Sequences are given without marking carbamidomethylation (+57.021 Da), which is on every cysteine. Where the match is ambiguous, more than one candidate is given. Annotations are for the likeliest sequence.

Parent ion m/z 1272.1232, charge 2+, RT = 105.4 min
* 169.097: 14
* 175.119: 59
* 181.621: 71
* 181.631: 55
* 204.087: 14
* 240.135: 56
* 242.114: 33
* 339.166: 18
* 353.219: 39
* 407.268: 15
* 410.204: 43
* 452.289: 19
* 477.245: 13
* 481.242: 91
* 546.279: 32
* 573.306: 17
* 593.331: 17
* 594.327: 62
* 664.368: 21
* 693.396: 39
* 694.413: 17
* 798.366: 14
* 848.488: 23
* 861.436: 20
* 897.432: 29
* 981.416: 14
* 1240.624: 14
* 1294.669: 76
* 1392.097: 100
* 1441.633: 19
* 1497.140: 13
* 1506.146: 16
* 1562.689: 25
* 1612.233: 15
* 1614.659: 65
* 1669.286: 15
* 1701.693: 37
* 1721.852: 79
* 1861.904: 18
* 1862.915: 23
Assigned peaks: 1721.85: y16, 1294.67: y12, 848.49: y8, 664.37: y6, 861.44: y16++, 593.33: y5, 407.27: y3
Match: GQGVYLGM[Oxidation]PGCLPAYDALAGEFIK
P(correct): 90%
Mods: oxidation on M8
Elemental formula: C115H175N27O34S2
Monoisotopic mass: 2542.2236 Da
Precursor mass error: +3.2 ppm
Share of listed intensity explained: 19%
Cleavages seen: 6 of 23
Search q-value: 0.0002
Protein match: Endoplasmic reticulum resident protein 29 (Erp29, G3H284)
Residues: 147-170
Precursor neutral mass: 2542.232 Da

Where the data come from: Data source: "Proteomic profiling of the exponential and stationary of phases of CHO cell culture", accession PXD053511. This sample is of Cricetulus griseus origin. The sample: strain: CHO-K1GS (non-antibody producing); material: cell pellet; medium: CD FortiCHO with 4 mM L-glutamine; treatment: cycloheximide before harvest; dose: 100 µg/ml for 5 min; time: 96 h (exponential phase). Peptides were produced with trypsin as the protease. Mass spectrometer: Orbitrap Eclipse. Fragmentation method: HCD.